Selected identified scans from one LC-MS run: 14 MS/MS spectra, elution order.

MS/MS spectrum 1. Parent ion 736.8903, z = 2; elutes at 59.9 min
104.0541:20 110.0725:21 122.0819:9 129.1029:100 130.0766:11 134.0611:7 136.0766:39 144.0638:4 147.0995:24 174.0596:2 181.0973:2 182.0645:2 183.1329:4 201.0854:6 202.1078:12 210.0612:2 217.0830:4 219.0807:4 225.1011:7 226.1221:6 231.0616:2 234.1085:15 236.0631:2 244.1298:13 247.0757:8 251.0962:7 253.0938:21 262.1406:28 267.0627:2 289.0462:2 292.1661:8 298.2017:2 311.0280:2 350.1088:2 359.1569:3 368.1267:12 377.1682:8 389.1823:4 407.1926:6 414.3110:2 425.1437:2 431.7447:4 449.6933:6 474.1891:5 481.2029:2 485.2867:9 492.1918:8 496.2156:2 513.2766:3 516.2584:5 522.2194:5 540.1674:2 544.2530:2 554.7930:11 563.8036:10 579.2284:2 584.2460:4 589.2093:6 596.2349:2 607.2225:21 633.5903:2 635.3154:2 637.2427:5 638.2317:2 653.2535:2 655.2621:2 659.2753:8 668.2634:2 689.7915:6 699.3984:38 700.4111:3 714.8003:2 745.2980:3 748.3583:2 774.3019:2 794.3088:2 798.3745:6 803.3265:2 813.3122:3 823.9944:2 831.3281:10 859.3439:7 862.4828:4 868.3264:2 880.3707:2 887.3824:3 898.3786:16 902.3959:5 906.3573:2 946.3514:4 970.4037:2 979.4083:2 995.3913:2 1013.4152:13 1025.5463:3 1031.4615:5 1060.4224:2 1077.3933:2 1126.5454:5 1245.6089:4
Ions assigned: 110.07 imm(H), 136.08 imm(Y), 217.08 y2-NH3, 234.11 y2, 431.74 b8 2+, 513.28 b9 2+, 554.79 b10-H2O 2+, 563.80 b10 2+, 748.36 y6, 862.48 b8, 1025.55 b9, 1031.46 y9, 1126.55 y10-H2O, 1245.61 y11
First choice: KVTLGPEHYTISQ (98%)
Molecular formula: C66H105N17O21 | Error: -0.7 ppm | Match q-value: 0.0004 | Taxon: Paramecium tetraurelia | Order taken from the database: K1-V2, T3-L4, G5-E7, S12-Q13

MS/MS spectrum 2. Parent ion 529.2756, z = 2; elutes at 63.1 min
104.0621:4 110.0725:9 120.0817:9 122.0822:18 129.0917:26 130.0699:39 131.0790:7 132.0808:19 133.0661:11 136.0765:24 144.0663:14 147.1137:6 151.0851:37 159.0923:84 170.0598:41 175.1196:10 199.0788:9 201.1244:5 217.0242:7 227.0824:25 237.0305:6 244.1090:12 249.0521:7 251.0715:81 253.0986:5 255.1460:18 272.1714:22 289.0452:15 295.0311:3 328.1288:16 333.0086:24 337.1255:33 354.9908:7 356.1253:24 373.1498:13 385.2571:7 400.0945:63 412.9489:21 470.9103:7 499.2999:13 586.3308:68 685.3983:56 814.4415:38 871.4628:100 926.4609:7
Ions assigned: 159.09 imm(W), 175.12 y1, 244.11 b2, 255.15 y2-NH3, 272.17 y2, 373.15 b3, 385.26 y3, 499.30 y4, 586.33 y5, 685.40 y6, 814.44 y7, 871.46 y8
First choice: WGEVSNLPR (99%)
Molecular formula: C47H72N14O14 | Error: +1.3 ppm | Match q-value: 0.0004 | Taxon: Paramecium tetraurelia | Order taken from the database: none

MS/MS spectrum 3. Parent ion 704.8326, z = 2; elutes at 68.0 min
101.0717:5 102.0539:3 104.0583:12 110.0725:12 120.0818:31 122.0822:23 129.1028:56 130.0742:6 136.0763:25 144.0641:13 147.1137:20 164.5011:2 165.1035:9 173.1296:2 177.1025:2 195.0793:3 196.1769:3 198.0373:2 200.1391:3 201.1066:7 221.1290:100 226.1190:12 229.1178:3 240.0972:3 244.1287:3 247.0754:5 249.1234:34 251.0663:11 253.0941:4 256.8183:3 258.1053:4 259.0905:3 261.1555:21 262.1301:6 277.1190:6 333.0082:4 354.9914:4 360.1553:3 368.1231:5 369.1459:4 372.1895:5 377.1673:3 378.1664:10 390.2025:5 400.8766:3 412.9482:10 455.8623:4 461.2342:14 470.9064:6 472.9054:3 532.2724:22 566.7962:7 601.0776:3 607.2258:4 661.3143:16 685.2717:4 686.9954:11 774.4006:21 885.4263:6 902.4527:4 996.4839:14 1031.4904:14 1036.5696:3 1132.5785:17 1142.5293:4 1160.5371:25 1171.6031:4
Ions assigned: 101.07 imm(Q), 102.05 imm(E), 120.08 imm(F), 129.10 y1-H2O, 147.11 y1, 221.13 a2, 244.13 y2-NH3, 249.12 b2, 259.09 int(EE), 261.16 y2, 277.12 int(FE), 360.16 b3-H2O, 372.19 y3-H2O, 378.17 b3, 390.20 y3, 461.23 y4, 532.27 y5, 661.31 y6, 774.40 y7, 885.43 y8-NH3, 902.45 y8, 1031.49 y9, 1142.53 y10-H2O, 1160.54 y10
First choice: TFEEQLEAAENK (99%)
Molecular formula: C60H93N15O24 | Error: -0.8 ppm | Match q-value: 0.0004 | Order taken from the database: T1-F2

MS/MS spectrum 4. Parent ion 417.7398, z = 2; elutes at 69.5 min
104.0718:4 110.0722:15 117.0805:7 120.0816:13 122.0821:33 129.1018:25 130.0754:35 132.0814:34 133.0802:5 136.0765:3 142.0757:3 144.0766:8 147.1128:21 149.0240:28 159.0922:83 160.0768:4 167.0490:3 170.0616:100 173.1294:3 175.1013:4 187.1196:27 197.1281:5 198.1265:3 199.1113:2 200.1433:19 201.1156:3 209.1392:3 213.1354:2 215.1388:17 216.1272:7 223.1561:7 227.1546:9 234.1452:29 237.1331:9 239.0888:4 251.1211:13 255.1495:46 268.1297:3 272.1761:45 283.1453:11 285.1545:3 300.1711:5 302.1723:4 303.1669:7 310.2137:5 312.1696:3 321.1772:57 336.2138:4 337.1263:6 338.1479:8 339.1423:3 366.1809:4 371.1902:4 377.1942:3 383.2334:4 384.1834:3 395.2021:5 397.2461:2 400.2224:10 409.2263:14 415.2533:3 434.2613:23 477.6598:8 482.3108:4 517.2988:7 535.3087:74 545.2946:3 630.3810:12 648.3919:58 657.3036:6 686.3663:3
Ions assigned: 129.10 y1-H2O, 147.11 y1, 159.09 imm(W), 197.13 int(LT-H2O), 215.14 int(LT), 234.15 y2, 272.18 a2, 300.17 b2, 302.17 int(TLS), 303.17 y3-H2O, 321.18 y3, 409.23 parent-NH3 2+, 415.25 int(LTLS), 434.26 y4, 517.30 y5-H2O, 535.31 y5, 630.38 y6-H2O, 648.39 y6
First choice: WLTLSSK (99%)
Molecular formula: C39H63N9O11 | Error: +0.4 ppm | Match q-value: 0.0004 | Order taken from the database: none

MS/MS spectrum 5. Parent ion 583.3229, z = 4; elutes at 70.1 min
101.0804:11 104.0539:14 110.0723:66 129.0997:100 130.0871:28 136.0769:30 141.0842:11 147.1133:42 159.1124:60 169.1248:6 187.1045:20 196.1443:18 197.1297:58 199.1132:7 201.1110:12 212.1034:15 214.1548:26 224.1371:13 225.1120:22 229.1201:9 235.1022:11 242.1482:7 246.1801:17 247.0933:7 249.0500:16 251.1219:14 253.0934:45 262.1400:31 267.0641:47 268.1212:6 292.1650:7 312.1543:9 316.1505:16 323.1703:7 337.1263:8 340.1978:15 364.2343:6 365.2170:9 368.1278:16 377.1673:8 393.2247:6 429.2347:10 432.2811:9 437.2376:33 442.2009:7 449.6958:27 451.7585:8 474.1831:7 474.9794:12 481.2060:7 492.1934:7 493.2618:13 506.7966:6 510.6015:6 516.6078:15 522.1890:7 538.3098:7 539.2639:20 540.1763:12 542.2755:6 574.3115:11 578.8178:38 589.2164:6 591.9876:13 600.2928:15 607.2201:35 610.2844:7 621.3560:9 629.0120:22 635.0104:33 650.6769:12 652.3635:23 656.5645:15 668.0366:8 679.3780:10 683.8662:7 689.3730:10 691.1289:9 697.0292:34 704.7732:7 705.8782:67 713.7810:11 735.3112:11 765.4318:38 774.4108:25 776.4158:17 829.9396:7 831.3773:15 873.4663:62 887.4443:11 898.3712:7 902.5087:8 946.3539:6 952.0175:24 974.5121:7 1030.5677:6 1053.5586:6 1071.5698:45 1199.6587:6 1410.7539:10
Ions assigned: 110.07 imm(H), 130.09 y1-NH3, 147.11 y1, 214.15 a2, 224.14 b2-H2O, 242.15 b2, 246.18 y2, 312.15 b3-NH3, 316.15 int(SVE), 340.20 int(PNK), 364.23 int(LLH), 429.23 int(LSVE), 432.28 y4, 437.24 y8 2+, 451.76 b8-H2O 2+, 516.61 y14 3+, 578.82 parent-H2O 4+, 621.36 b11-H2O 2+, 635.01 y17 3+, 652.36 b6-H2O, 668.04 y18 3+, 689.37 y6, 705.88 y13 2+, 774.41 y14 2+, 776.42 y7, 873.47 y8, 902.51 b8-H2O, 952.02 y17 2+, 974.51 y9, 1053.56 y10-H2O, 1071.57 y10, 1199.66 y11, 1410.75 y13
First choice: QLSVELLHPNKPTPSQESVVK (99%)
Molecular formula: C103H172N28O33 | Error: -0.7 ppm | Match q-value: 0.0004 | Order taken from the database: Q1-L2, E5-L7, P9-N10, Q16-E17, S18-V19

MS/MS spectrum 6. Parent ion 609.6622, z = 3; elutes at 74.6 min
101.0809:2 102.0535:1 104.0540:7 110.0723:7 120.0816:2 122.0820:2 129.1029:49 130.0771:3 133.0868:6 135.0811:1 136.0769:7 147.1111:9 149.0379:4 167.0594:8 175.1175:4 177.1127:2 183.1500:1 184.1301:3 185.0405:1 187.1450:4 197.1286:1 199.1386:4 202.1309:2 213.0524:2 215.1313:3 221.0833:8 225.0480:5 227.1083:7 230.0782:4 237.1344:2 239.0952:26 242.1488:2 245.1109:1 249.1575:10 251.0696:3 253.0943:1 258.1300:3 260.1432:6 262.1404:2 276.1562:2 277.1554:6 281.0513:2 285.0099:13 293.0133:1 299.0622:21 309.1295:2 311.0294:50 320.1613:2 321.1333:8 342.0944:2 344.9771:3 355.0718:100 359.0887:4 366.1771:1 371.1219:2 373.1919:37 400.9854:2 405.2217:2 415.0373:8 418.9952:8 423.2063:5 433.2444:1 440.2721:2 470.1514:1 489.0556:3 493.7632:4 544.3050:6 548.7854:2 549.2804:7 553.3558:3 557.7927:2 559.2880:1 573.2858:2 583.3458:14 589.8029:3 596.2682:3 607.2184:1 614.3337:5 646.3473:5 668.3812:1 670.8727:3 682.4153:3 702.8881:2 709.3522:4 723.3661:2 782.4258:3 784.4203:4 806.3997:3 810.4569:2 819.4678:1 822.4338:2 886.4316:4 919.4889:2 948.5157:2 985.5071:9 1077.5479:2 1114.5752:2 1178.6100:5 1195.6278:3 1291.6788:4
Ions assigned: 102.05 imm(E), 104.05 imm(M), 110.07 imm(H), 129.10 y1-H2O, 136.08 imm(Y), 147.11 y1, 260.14 b2, 276.16 y2, 423.21 b3, 573.29 b9 2+, 583.35 y5, 589.80 y10 2+, 646.35 y11 2+, 682.42 y6, 702.89 y12 2+, 784.42 y13 2+, 819.47 y7, 948.52 y8, 1077.55 y9, 1178.61 y10, 1291.68 y11
First choice: MKYILTEEHVPIPEK (90%)
Molecular formula: C84H135N19O24S | Error: -0.0 ppm | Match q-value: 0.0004 | Order taken from the database: M1-K2, P11-P13

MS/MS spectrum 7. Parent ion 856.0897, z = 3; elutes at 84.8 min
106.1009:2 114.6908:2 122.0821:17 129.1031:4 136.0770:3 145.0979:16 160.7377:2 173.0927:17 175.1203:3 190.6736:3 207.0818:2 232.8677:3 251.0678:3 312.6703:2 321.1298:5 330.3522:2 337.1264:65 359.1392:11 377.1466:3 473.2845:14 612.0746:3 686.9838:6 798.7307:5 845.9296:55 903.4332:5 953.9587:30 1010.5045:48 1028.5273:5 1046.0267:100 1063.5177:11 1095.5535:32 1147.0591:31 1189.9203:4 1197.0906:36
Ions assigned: 145.10 a2, 173.09 b2, 175.12 y1, 359.14 b4-H2O, 377.15 b4, 473.28 y4, 798.73 y21 3+, 845.93 y14 2+, 903.43 y15 2+, 953.96 y16 2+, 1010.50 y17 2+, 1046.03 y18 2+, 1063.52 y9, 1095.55 y19 2+, 1147.06 y20 2+
First choice: TATCVALTDVRKEDQAEFDNLAR (99%)
Molecular formula: C107H176N32O39S | Error: -0.8 ppm | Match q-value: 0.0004 | Order taken from the database: T1-A2, V10-D14, Q15-D19, N20-A22

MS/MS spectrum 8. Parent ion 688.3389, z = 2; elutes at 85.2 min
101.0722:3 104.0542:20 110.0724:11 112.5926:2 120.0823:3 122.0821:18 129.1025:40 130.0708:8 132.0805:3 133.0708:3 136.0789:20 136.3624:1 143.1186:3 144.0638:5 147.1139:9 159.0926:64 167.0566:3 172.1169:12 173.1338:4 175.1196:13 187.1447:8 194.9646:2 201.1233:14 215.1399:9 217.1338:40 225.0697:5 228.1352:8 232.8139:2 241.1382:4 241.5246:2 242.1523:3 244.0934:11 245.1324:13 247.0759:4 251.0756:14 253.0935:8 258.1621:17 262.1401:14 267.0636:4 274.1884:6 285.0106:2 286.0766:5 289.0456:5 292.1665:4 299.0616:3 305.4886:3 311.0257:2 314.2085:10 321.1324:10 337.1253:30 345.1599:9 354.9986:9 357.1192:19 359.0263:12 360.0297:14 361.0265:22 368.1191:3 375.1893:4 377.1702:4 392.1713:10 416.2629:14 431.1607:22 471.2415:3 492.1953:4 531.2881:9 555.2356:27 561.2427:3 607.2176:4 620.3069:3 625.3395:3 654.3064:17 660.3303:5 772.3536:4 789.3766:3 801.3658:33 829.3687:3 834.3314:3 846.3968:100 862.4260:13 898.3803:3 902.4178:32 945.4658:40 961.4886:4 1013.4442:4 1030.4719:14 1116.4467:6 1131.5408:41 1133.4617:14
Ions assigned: 101.07 imm(Q), 104.05 imm(M), 159.09 imm(W), 175.12 y1, 245.13 b2, 416.26 y3, 531.29 y4, 660.33 y5, 772.35 y6-NH3, 789.38 y6, 829.37 y7-NH3, 846.40 y7, 945.47 y8, 1131.54 y9
First choice: MIWVGEEDQLR (99%)
Molecular formula: C60H94N16O19S | Error: +2.2 ppm | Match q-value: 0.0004 | Taxon: Paramecium tetraurelia | Order taken from the database: M1-I2, Q9-L10

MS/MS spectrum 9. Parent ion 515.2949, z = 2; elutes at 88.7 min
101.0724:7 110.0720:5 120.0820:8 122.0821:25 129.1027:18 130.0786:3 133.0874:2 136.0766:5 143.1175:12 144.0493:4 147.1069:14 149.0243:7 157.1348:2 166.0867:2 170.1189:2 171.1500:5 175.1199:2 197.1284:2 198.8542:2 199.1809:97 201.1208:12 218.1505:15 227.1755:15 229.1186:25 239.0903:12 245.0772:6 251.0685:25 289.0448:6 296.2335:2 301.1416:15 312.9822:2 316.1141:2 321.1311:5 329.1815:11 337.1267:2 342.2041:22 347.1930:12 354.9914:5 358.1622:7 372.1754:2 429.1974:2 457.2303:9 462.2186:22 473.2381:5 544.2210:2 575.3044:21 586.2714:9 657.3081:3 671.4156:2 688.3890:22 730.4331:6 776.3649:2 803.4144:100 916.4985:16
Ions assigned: 129.10 y1-H2O, 199.18 a2, 201.12 y2-NH3, 218.15 y2, 227.18 b2, 229.12 int(ID), 245.08 int(DE), 316.11 int(DEA), 329.18 y3-H2O, 342.20 b3, 347.19 y3, 358.16 int(LDE), 429.20 int(LDEA), 457.23 int(DLLD), 462.22 y4, 575.30 y5, 688.39 y6, 803.41 y7, 916.50 y8
First choice: LIDLLDEAK (99%)
Molecular formula: C46H80N10O16 | Error: -0.1 ppm | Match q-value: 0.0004 | Order taken from the database: A8-K9

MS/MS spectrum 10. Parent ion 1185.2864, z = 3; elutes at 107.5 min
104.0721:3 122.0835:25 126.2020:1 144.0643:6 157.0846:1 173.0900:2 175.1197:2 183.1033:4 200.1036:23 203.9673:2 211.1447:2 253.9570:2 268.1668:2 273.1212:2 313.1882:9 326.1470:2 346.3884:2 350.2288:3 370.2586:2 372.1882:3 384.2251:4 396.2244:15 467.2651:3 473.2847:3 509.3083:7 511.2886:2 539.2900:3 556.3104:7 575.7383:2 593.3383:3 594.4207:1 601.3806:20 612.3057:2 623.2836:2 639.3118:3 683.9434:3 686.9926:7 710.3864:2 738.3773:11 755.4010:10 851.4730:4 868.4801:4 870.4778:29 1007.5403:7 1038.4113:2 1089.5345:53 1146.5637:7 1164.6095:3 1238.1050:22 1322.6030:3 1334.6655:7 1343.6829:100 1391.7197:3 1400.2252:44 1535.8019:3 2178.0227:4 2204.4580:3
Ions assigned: 175.12 y1, 200.10 b2, 211.14 int(LP), 268.17 int(PIG), 273.12 int(TGN), 313.19 b3, 372.19 int(TGNV), 384.23 b4, 396.22 int(PIGQ), 467.27 b5-H2O, 473.28 y5, 509.31 int(PIGQI), 601.38 y6, 639.31 b7-NH3, 738.38 b8-NH3, 755.40 b8, 851.47 b9-NH3, 868.48 b9, 870.48 y9, 1007.54 y10, 1089.53 y21 2+, 1334.67 y26-H2O 2+, 1343.68 y26 2+, 1391.72 y27-NH3 2+, 1400.23 y27 2+
First choice: AQLATGNVLPIGQIPEGTVVCNLEEHPGDKGALGR (90%)
Molecular formula: C153H253N45O50S | Error: +0.4 ppm | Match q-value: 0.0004 | Order taken from the database: A1-Q2, T5-V8, P10-I14, P15-E25, P27-D29, G31-G34

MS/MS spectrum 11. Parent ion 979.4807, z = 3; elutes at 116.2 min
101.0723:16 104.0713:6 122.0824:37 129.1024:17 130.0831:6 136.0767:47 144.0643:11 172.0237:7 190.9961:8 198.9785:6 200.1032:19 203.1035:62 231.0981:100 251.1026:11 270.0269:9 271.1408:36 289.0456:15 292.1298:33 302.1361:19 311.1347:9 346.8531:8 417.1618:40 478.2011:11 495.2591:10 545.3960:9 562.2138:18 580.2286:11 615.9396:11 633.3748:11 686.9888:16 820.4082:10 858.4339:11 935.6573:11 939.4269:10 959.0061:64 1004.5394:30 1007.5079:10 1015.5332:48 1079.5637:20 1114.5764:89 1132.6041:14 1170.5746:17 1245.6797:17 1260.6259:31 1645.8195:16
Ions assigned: 101.07 imm(Q), 129.10 y1-H2O, 136.08 imm(Y), 200.10 int(QA), 203.10 a2, 231.10 b2, 271.14 int(AQA), 292.13 int(YQ), 302.14 b3, 417.16 b4, 562.21 b5-H2O, 580.23 b5, 633.37 y5, 1004.54 y8, 1015.53 y18 2+, 1079.56 y19 2+, 1132.60 y9, 1245.68 y10
First choice: TEADYQAQAAQLSDAQLQEEINKLMK (90%)
Molecular formula: C124H202N34O46S | Error: -1.0 ppm | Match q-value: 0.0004 | Taxon: Paramecium tetraurelia | Order taken from the database: T1-E2, Q6-A7, A9-Q16, E19-I21, N22-K26

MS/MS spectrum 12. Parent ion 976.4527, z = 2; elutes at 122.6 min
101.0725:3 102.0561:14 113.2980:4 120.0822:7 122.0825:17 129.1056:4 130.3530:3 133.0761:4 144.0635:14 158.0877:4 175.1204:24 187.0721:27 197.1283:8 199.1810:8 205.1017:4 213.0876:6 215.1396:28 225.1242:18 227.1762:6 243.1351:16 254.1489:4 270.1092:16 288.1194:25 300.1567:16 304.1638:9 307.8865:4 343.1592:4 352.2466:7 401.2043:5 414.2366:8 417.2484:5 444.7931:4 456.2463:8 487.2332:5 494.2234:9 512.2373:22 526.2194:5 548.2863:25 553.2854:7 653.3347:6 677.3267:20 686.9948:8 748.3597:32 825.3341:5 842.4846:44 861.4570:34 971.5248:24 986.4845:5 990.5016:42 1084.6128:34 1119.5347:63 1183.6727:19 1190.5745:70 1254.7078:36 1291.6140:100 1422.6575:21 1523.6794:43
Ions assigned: 102.06 a1, 175.12 y1, 187.07 int(GE), 215.14 a2, 225.12 b2-H2O, 243.14 b2, 270.11 int(GET-H2O), 288.12 int(GET), 300.16 b3, 304.16 y2, 401.20 int(LGET), 417.25 y3, 487.23 y8-NH3 2+, 512.24 b5-H2O, 548.29 y4, 677.33 y5, 748.36 y6, 861.46 y7, 990.50 y8, 1119.53 y9, 1190.57 y10, 1291.61 y11, 1422.66 y12, 1523.68 y13
First choice: ELGETMTAEELAEMLER (99%)
Molecular formula: C80H134N20O32S2 | Error: -0.3 ppm | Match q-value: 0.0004 | Order taken from the database: E1-L2

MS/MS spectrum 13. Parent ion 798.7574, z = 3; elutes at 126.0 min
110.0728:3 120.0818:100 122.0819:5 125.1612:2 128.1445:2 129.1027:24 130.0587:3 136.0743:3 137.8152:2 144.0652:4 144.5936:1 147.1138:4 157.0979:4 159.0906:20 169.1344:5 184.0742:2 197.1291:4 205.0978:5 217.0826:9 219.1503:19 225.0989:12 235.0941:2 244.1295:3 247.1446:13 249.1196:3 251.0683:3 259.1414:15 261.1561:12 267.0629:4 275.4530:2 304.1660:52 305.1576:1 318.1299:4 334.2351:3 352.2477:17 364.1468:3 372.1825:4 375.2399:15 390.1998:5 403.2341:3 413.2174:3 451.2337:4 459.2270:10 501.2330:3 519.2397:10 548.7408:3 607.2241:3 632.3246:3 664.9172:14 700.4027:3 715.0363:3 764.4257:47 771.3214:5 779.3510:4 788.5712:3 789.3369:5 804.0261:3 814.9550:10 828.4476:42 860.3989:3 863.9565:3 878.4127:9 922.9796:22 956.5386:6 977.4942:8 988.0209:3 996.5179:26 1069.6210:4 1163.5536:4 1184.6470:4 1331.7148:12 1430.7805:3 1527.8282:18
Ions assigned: 120.08 imm(F), 129.10 a2, 147.11 y1, 157.10 b2, 169.13 int(PV-CO), 197.13 int(PV), 205.10 int(GF), 217.08 int(TD), 219.15 int(FV-CO), 244.13 y2-NH3, 247.14 int(FV), 261.16 y2, 304.17 b3, 318.13 int(TDT), 372.18 y3-H2O, 375.24 a4, 390.20 y3, 403.23 b4, 451.23 int(GFVF), 459.23 int(PVFD), 501.23 y4-H2O, 519.24 y4, 632.32 y5, 700.40 int(PVFDLK), 764.43 y13 2+, 814.96 y14 2+, 828.45 y7, 863.96 y15-NH3 2+, 922.98 y16 2+, 956.54 y8, 988.02 y17-NH3 2+, 996.52 y17 2+, 1069.62 y9, 1184.65 y10, 1331.71 y11, 1430.78 y12, 1527.83 y13
First choice: VGFVFTDTPVFDLKPVIEENK (99%)
Molecular formula: C113H172N24O33 | Error: -0.6 ppm | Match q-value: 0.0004 | Taxon: Paramecium tetraurelia | Order taken from the database: V1-G2, T6-D7, P15-V16

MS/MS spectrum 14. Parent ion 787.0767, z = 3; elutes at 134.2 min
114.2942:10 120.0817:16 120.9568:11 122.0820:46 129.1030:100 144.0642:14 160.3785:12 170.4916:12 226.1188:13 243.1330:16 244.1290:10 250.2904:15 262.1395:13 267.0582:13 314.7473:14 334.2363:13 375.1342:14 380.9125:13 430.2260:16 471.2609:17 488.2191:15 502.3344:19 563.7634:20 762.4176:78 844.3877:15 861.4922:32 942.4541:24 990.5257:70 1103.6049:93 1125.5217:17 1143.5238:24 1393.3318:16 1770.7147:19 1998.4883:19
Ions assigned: 129.10 y1-H2O, 226.12 b2-H2O, 243.13 int(LE), 244.13 b2, 375.13 int(MEN), 471.26 b4, 488.22 int(MENL), 502.33 y4, 563.76 b10-NH3 2+, 762.42 y6, 861.49 y7, 942.45 b8, 990.53 y8, 1103.60 y9, 1125.52 b10-H2O, 1143.52 b10
First choice: DKNIQEDVNSLLEVMENLKK (90%)
Molecular formula: C100H171N27O36S | Error: -0.8 ppm | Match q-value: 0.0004 | Order taken from the database: D1-K2, N3-I4, Q5-V8, N9-S10, M15-E16, N17-K20

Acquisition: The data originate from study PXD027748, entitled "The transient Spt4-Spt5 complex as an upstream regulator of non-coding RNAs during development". The sample analysed here came from Paramecium tetraurelia. Sample details: material: whole-cell extract; time: beginning of sexual cycle (meiosis); medium: WGP medium, then starved; extract: anti-FLAG immunoprecipitate. The protease here was trypsin. The instrument was Q Exactive.